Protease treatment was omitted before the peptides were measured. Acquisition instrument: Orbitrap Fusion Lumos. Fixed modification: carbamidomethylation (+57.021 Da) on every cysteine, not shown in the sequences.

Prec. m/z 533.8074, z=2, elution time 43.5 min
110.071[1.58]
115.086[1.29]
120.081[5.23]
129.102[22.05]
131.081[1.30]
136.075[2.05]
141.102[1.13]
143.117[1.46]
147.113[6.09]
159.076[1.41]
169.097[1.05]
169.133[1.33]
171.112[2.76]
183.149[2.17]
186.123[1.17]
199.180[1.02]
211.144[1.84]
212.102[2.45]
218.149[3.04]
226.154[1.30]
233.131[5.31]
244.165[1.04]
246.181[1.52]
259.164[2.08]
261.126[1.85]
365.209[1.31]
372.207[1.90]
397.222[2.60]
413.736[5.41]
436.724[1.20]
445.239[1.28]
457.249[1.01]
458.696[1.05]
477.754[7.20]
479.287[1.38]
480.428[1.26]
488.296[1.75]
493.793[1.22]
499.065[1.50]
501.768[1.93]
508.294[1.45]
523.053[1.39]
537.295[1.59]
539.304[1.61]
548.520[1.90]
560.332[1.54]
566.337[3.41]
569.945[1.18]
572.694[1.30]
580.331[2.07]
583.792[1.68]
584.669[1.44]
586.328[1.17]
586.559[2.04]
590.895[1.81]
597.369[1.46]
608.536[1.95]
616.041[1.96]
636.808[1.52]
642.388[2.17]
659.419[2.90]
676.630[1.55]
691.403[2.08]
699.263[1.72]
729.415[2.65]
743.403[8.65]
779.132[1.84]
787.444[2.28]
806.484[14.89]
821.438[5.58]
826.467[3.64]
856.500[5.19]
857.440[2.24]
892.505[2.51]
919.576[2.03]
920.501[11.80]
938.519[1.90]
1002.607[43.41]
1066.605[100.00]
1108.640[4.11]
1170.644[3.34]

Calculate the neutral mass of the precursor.
Evaluating 2 × (m/z − 1.00728) gives 1065.600 Da.

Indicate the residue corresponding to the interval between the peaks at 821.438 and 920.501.
The residue mass of valine (V) is 99.068, which matches the gap of 99.063.

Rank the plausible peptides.
M[+15.9949]LFSRGLVK - near certain, 99%

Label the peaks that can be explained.
y1 147.113
y2 246.181
y6 659.419
y7 806.484
y8 919.576
b2 261.126
b7 821.438
b8 920.501
y1-H2O 129.102
y6-NH3 642.388
b8-CH4SO 856.500
a2 233.131
a8 892.505
parent 1066.605
imm. F 120.081

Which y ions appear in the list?
y1, y2, y6, y7 and y8.

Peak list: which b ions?
b2, b7 and b8.

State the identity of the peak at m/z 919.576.
m/z 919.576 is identified as y8, representing the last 8 residues (LFSRGLVK), charge 1+.